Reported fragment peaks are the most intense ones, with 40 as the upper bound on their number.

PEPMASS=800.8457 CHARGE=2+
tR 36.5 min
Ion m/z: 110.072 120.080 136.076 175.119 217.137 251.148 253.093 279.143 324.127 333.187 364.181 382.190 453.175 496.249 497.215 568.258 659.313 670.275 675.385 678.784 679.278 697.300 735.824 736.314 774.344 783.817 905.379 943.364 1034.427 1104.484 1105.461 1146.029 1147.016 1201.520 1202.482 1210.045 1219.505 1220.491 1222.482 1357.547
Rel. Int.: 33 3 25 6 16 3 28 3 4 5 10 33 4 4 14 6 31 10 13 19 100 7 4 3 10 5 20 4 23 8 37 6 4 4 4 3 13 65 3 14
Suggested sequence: MIHDAQMDYYGTR (confidence 99%)
Mods: none; Share of listed intensity explained: 66%; Bonds covered: 10 of 12; From protein: Protein SEC13 homolog (SEC13, P55735); Protein's organism: Homo sapiens
Assignments:
imm. H	110.072
imm. Y	136.076
y1	175.119
a2	217.137
int. IH	251.148
int. HD	253.093
int. HDA	324.127
y3	333.187
b3-18	364.181
b3	382.190
y4	496.249
b4	497.215
b5	568.258
y5	659.313
y11-17^2+	670.275
y11^2+	678.784
b6-17	679.278
y6	774.344
y7	905.379
y9	1104.484
y10-17	1202.482
y10	1219.505

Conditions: The sample was sourced from Homo sapiens. Fragmentation | HCD.